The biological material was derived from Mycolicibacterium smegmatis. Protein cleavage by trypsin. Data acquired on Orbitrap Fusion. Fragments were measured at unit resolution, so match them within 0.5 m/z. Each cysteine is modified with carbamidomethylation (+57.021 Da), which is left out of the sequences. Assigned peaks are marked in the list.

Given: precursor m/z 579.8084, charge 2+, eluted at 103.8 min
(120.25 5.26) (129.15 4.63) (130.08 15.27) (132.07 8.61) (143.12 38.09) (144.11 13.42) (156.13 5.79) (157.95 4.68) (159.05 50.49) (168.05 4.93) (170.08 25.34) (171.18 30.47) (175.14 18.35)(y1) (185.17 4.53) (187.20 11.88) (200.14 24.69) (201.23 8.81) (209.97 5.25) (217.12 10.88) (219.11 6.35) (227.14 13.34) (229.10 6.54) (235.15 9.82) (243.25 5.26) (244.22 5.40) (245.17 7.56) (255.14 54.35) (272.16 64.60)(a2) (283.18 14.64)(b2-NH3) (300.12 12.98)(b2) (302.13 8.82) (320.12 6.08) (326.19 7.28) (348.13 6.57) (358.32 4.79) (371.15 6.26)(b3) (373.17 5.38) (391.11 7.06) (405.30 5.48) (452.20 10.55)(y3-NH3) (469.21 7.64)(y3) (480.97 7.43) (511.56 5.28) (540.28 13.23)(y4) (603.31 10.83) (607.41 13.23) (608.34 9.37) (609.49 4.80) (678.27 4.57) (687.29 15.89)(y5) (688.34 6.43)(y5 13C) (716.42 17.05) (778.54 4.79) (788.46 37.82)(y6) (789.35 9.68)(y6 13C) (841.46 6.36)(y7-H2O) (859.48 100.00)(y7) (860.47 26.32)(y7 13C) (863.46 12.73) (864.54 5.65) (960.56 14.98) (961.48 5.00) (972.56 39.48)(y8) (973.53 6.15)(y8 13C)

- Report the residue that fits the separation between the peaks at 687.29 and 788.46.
  Difference 101.17, in line with threonine (T) (residue mass 101.05).

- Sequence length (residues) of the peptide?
  It has 9 residues.

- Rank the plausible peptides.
  WLATFAFFR
Confidence: almost certain

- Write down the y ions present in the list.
  y1, y3, y4, y5, y6, y7 and y8.

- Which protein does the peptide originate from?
  Uncharacterized protein (MSMEI_5574, I7GFN8), residues 336 to 344 (not unique: other genes encoding it, 1).

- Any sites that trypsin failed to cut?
  Missed sites: 0.